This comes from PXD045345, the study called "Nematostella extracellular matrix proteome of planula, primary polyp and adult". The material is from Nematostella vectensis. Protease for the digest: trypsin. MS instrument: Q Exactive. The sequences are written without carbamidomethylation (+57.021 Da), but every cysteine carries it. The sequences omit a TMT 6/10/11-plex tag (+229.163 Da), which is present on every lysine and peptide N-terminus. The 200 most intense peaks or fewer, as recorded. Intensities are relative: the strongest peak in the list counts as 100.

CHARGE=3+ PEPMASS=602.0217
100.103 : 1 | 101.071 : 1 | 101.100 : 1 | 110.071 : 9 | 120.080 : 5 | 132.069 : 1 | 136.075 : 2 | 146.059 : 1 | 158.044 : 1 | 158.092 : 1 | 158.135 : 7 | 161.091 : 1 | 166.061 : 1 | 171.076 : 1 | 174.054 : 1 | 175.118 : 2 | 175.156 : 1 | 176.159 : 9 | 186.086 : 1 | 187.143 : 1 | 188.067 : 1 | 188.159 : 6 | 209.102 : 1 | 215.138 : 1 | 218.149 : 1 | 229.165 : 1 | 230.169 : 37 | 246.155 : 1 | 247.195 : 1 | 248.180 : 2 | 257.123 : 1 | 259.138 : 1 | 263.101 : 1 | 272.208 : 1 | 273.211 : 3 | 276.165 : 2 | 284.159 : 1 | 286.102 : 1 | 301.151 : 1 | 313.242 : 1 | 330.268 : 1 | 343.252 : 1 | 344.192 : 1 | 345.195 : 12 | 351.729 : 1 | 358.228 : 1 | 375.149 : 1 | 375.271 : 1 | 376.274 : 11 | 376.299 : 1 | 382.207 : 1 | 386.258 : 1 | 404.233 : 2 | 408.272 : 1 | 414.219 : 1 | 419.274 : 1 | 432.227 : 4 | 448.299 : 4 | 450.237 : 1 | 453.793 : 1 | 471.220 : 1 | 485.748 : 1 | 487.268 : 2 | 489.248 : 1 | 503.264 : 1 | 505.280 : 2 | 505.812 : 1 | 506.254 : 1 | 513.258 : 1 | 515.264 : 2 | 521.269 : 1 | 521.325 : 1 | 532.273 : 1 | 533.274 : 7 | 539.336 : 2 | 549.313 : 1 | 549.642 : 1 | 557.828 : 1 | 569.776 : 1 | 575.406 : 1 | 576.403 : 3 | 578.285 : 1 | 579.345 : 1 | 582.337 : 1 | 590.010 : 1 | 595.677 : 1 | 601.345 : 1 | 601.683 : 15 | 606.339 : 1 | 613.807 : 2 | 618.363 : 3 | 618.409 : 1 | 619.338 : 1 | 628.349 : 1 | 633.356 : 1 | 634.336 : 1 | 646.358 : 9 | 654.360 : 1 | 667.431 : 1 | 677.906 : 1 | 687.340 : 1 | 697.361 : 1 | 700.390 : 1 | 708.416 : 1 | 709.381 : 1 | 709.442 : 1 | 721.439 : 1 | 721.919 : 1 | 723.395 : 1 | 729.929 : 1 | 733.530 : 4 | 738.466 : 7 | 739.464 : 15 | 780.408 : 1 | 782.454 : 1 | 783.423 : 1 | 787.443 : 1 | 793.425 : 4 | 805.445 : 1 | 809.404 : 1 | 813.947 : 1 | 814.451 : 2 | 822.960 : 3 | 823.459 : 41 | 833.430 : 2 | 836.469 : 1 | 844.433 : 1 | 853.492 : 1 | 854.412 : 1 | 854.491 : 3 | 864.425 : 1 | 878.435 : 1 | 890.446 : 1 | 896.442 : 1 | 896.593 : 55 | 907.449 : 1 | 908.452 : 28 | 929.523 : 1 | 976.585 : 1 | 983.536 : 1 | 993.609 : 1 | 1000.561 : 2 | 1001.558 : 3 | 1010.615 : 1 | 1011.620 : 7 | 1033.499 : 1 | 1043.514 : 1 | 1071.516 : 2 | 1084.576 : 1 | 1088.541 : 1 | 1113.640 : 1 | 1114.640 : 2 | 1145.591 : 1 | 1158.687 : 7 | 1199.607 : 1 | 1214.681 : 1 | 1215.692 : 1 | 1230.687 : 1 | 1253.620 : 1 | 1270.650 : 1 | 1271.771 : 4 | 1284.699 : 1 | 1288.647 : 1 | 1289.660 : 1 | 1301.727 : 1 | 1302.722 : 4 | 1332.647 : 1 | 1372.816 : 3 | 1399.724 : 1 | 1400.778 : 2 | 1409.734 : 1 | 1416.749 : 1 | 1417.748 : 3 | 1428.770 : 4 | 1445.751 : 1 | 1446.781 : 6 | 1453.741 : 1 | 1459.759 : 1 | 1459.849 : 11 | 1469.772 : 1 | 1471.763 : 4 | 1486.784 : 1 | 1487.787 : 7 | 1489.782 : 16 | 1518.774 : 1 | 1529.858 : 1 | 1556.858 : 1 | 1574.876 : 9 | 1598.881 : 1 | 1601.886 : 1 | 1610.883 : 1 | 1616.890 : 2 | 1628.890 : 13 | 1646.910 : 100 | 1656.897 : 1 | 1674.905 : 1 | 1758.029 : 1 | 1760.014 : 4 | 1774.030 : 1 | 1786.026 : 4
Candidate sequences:
#1 DSTLFDYKK, near certain, 99%
PTMs: only the fixed ones
Precursor error: +2.5 ppm
Intensity explained: 37%
Bonds covered: 8 of 8
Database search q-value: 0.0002
From protein: Perlecan-like protein (NEMVEDRAFT_v1g213715, A7SKK7)
Protein positions: 212-220
Protein's organism: Nematostella vectensis
Matched peaks: 896.593 -> y3, 230.169 -> intact tag, 908.452 -> b6, 345.195 -> b1, 1459.849 -> y8, 376.274 -> y1, 646.358 -> b4, 533.274 -> b3, 1011.620 -> y4, 1158.687 -> y5, 120.080 -> immonium F, 432.227 -> b2, 1271.771 -> y6, 1428.770 -> b8, 793.425 -> b5, 733.530 -> y2, 618.363 -> a4, 1372.816 -> y7, 404.233 -> a2, 505.280 -> a3, 1071.516 -> b7, 1400.778 -> a8, 136.075 -> immonium Y, 515.264 -> b3-H2O, 628.349 -> b4-H2O, 890.446 -> b6-H2O, 993.609 -> y4-H2O, 677.906 -> y7-H2O^2, 1043.514 -> a7, 721.919 -> y8-NH3^2, 783.423 -> int(FDYK), 414.219 -> b2-H2O